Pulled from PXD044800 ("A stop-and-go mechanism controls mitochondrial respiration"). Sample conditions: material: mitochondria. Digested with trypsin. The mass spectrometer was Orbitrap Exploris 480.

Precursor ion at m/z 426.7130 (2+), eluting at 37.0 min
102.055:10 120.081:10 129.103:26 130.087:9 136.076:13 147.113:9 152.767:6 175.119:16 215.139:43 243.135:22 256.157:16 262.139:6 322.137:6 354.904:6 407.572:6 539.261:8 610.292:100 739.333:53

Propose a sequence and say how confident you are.
* LEANSYR: 95%

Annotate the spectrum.
102.055 (imm. E); 136.076 (imm. Y); 175.119 (y1); 215.139 (a2); 243.135 (b2); 539.261 (y4); 610.292 (y5); 739.333 (y6)

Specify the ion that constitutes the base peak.
mz=610.292; ion=y5; description=the last 5 residues (ANSYR), charge 1+

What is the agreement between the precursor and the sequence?
Expected m/z 426.7141; deviation -2.7 ppm.

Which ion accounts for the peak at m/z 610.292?
The ion at m/z 610.292 is y5, corresponding to the last 5 residues (ANSYR), charge 1+.